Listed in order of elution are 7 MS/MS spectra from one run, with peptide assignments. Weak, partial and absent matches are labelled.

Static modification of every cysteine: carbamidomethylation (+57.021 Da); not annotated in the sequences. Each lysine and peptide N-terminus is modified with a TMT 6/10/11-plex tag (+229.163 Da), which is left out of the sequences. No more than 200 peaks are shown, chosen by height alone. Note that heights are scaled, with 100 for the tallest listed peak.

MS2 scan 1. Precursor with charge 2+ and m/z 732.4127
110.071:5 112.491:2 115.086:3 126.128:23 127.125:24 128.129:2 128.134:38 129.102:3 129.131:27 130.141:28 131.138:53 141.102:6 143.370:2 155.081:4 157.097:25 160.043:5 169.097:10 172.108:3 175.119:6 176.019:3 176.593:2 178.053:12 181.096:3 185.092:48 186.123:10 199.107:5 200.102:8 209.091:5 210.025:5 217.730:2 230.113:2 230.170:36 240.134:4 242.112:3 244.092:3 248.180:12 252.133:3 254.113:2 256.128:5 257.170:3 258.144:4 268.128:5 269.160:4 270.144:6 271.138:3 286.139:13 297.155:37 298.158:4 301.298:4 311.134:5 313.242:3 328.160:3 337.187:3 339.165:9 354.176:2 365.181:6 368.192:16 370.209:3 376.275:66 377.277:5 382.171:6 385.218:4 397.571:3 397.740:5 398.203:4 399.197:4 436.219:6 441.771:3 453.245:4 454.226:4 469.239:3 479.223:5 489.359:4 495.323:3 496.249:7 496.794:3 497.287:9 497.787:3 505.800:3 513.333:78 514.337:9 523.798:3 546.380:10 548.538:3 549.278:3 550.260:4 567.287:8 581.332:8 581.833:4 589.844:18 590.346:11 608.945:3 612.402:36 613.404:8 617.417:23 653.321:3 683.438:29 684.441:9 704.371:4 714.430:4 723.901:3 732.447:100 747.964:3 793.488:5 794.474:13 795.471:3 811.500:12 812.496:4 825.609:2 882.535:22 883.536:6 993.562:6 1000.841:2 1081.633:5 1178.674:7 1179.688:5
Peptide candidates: unknown

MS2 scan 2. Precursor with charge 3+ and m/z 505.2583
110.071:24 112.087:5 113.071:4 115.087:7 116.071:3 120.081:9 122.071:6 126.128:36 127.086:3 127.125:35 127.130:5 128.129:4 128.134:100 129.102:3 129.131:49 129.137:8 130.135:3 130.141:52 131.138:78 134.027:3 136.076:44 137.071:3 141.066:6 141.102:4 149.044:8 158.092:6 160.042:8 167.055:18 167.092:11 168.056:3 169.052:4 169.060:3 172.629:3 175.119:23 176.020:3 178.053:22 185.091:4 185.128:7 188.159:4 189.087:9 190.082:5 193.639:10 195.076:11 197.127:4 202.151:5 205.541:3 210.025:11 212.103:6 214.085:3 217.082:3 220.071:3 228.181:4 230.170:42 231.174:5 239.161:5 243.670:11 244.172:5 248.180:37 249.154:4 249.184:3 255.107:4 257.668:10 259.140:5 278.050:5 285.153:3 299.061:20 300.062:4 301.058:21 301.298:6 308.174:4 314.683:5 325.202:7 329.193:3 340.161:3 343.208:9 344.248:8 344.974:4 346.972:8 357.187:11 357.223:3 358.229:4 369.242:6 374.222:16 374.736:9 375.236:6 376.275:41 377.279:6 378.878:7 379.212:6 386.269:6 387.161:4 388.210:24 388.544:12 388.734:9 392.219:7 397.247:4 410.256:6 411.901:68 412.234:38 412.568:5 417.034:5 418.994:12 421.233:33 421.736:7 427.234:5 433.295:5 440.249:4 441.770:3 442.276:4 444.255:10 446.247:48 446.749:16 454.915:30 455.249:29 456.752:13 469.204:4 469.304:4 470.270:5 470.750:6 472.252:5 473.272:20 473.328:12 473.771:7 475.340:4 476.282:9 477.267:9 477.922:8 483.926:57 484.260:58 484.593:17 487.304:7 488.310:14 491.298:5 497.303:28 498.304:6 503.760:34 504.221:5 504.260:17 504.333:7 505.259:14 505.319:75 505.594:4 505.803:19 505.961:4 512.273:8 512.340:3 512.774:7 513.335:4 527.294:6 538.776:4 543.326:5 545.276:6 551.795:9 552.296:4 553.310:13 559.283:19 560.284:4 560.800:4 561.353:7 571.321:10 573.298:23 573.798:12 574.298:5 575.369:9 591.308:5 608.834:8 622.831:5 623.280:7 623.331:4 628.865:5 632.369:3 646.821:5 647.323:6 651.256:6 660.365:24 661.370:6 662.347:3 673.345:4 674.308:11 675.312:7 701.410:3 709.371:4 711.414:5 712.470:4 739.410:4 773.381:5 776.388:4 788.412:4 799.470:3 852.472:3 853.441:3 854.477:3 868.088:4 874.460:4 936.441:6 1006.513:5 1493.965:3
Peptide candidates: unknown

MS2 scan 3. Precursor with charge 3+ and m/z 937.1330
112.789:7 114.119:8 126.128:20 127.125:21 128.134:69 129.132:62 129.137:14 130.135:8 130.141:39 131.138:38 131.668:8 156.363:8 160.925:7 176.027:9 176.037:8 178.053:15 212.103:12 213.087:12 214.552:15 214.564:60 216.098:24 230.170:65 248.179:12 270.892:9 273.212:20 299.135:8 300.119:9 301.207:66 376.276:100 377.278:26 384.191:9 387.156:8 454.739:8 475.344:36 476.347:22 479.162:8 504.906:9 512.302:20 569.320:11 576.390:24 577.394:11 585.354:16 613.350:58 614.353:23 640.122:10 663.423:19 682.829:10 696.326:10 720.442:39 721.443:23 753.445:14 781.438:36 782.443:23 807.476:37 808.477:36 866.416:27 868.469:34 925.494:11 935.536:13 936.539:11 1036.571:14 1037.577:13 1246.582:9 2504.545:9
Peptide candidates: none found

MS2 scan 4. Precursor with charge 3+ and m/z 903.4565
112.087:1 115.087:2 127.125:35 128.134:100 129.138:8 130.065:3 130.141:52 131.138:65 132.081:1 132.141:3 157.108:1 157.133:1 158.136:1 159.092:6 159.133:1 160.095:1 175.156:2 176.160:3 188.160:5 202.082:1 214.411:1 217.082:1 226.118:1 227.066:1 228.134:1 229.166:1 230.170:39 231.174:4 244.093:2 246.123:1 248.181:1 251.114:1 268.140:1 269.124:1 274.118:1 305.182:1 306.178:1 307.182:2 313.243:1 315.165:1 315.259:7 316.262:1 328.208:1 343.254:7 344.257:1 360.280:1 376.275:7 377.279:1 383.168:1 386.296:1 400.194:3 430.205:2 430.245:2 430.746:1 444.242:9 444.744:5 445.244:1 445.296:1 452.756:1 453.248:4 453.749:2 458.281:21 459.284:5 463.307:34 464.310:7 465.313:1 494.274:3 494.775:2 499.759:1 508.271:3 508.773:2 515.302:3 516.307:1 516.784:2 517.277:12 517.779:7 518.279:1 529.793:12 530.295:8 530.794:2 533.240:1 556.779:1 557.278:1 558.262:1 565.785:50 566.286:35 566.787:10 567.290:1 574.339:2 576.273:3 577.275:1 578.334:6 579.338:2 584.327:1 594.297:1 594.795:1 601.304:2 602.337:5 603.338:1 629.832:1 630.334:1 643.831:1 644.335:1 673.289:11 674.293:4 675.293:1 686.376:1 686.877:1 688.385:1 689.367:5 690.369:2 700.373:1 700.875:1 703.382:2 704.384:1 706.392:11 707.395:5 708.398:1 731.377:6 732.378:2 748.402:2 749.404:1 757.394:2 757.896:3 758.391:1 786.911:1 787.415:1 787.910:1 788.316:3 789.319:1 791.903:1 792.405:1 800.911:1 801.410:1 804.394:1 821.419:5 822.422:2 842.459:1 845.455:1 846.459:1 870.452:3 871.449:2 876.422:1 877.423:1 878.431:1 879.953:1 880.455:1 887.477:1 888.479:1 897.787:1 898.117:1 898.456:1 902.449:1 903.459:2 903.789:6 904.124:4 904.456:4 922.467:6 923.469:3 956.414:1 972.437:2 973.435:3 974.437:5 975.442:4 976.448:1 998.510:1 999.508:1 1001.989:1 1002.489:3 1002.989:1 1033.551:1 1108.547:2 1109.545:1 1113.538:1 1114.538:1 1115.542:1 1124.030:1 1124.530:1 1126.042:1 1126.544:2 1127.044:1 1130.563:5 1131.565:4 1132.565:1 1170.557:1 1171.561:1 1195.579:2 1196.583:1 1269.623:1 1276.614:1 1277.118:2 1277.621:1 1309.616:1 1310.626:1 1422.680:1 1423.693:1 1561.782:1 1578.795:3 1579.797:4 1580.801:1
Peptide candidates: no confident match

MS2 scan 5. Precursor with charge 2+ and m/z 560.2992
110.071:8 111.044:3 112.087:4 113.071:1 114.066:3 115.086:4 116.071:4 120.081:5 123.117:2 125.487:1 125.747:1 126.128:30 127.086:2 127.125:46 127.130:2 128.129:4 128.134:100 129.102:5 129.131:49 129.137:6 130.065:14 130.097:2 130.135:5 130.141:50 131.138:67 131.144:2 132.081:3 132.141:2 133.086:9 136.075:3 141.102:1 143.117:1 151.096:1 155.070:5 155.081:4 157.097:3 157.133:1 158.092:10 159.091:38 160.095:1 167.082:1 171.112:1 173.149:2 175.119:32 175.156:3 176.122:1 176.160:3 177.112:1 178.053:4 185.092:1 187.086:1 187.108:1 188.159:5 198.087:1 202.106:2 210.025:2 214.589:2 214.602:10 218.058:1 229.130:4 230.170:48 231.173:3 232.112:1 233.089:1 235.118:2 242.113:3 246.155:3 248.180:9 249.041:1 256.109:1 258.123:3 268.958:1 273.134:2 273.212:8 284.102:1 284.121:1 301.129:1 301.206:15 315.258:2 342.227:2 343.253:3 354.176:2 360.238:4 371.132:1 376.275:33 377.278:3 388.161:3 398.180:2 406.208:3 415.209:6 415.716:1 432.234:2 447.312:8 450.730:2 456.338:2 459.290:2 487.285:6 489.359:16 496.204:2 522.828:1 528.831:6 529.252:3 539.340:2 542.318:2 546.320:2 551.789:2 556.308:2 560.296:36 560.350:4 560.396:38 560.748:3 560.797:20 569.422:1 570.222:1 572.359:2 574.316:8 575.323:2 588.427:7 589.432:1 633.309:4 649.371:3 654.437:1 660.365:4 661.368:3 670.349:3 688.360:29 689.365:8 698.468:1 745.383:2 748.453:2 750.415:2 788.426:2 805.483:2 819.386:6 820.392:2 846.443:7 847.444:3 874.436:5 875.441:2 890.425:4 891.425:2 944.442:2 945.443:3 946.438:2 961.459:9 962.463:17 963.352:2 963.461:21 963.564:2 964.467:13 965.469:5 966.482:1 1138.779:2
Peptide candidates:
1. AWSNWAR, 80%
What each peak is:
Imm-R-17	112.09
tag reporter	126.13
tag reporter	127.13
tag reporter	127.13
tag reporter	128.13
tag reporter	128.13
tag reporter	129.13
tag reporter	129.14
tag reporter	130.14
tag reporter	130.14
tag reporter	131.14
tag reporter	131.14
tag reporter+i	132.14
y1-17	158.09
Imm-W	159.09
Imm-W+i	160.10
y1	175.12
y1+i	176.12
y2-17	229.13
intact tag	230.17
intact tag+i	231.17
y2	246.16
a1	273.21
b1	301.21
internal-WSN	388.16
y3-17	415.21
y3	432.23
a2	459.29
b2	487.29
y4-17	529.25
a3	546.32
precursor-17^2	551.79
b3-18	556.31
precursor^2	560.30
b3	574.32
b3+i	575.32
y5	633.31
a4	660.37
a4+i	661.37
b4-18	670.35
b4	688.36
b4+i	689.37
y6	819.39
y6+i	820.39
a5	846.44
a5+i	847.44
b5	874.44
b5+i	875.44

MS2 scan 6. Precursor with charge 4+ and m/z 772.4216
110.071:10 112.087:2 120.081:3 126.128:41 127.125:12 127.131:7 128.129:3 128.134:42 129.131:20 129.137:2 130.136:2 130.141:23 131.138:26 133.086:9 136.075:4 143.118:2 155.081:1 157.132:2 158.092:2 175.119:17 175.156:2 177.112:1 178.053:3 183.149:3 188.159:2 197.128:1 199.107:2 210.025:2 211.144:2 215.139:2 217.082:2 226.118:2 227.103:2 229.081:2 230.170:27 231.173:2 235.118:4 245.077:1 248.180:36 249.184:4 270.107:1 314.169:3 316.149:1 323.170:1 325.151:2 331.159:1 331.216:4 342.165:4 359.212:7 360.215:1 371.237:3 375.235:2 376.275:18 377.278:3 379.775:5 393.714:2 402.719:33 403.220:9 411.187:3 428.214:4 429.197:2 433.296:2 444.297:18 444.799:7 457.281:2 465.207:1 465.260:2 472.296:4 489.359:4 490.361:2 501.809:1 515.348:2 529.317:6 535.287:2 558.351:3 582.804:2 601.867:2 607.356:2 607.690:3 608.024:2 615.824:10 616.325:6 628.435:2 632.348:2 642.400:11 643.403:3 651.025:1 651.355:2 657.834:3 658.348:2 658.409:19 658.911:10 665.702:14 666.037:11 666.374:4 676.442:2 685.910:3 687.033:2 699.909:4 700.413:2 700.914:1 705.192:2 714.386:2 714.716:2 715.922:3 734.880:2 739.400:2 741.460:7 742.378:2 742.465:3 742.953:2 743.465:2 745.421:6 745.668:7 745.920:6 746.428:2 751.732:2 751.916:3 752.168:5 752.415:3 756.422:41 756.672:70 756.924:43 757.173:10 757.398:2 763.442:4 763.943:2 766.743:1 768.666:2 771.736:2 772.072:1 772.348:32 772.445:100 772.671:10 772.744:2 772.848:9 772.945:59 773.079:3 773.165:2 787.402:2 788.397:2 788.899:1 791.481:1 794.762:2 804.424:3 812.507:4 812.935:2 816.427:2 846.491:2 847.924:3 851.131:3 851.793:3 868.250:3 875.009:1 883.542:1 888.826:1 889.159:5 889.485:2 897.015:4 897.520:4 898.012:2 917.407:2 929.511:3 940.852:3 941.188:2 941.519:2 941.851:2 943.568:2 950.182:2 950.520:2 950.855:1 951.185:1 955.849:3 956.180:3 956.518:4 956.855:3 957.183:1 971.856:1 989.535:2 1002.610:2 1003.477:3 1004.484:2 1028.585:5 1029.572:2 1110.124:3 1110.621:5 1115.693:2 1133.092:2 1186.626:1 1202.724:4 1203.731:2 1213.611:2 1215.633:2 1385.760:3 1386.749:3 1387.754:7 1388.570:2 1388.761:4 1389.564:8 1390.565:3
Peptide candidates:
1. ELGLVATDTLRLPM(+15.99)TPITDSGRETVR, 90%
Molecular formula: C129[13C]4H229N36[15N]O44S
What each peak is:
Imm-R-17	112.09
tag reporter	126.13
tag reporter	127.13
tag reporter	127.13
tag reporter	128.13
tag reporter	128.13
tag reporter	129.13
tag reporter	129.14
tag reporter	130.14
tag reporter	130.14
tag reporter	131.14
y1-17	158.09
y1	175.12
intact tag	230.17
intact tag+i	231.17
a1	331.22
b1	359.21
b1+i	360.22
internal-TLR	371.24
y3	375.24
y7-18^2	393.71
y7^2	402.72
y7^2+i	403.22
a2	444.30
b2	472.30
b3	529.32
y11^2	615.82
y11^2+i	616.33
b4	642.40
b4+i	643.40
y12-17^2	657.83
y18^3	687.03
b11^2	699.91
b11^2+i	700.41
b11^2+2i	700.91
precursor-64^4	756.42
precursor-64^4+i	756.67
precursor-64^4+2i	756.92
precursor-64^4+3i	757.17
y7-17	787.40
y7	804.42
b6	812.51
y9-17	1003.48
y9-17+i	1004.48
b8	1028.59
y11-17	1213.61

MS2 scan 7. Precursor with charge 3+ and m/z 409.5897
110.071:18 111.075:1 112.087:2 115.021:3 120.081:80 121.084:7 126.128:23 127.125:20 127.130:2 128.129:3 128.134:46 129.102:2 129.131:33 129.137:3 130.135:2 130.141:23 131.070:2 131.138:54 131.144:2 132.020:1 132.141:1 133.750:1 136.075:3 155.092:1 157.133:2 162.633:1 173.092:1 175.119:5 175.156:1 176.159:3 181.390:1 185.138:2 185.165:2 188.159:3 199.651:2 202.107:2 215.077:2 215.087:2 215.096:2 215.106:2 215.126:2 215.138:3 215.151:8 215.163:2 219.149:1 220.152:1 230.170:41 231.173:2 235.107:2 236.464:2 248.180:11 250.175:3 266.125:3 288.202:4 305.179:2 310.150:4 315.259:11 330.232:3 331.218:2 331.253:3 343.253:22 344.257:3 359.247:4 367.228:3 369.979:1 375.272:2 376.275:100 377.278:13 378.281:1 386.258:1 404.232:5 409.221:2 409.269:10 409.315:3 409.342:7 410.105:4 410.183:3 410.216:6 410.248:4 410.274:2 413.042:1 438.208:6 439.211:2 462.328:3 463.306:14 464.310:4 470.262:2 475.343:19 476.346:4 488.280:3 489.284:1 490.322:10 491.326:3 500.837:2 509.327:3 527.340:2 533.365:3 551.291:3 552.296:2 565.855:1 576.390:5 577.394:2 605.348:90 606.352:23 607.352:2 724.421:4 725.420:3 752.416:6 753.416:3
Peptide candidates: no reliable match

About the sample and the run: The digest was prepared with trypsin.